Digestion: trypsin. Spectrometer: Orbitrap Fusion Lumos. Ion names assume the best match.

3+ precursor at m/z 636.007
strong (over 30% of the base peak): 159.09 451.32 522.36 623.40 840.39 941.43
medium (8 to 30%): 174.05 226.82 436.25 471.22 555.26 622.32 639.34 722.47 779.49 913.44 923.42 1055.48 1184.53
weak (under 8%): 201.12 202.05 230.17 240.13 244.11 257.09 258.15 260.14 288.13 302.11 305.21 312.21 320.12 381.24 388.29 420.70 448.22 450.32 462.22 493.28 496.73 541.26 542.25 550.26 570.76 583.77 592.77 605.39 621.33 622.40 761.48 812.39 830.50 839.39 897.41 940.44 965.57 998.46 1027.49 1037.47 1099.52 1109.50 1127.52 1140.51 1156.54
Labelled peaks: 451.32: y1 | 522.36: y2 | 623.40: y3 | 312.21: y3^2 | 722.47: y4 | 779.49: y5 | 965.57: y6 | 436.25: b1 | 493.28: b2 | 622.32: b3 | 840.39: b4 | 941.43: b5 | 1127.52: b6 | 1184.53: b7 | 605.39: y3-H2O | 761.48: y5-H2O | 381.24: y5-H2O^2 | 923.42: b5-H2O | 1109.50: b6-H2O | 812.39: a4 | 913.44: a5 | 1099.52: a6 | 1156.54: a7 | 201.12: VT internal | 240.13: GVT-H2O internal | 244.11: WG internal | 258.15: GVT internal | 260.14: TW-CO internal | 288.13: TW internal | 302.11: W(diox)T-H2O internal | 320.12: W(diox)T internal | 159.09: imm W | 305.21: whole tag
Interpretation: (tmtpro)-MGEW(diox)TWGVTAK(tmtpro)
Est. probability: 90%
Explained intensity: 74%
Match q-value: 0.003
Species: Bdellovibrio bacteriovorus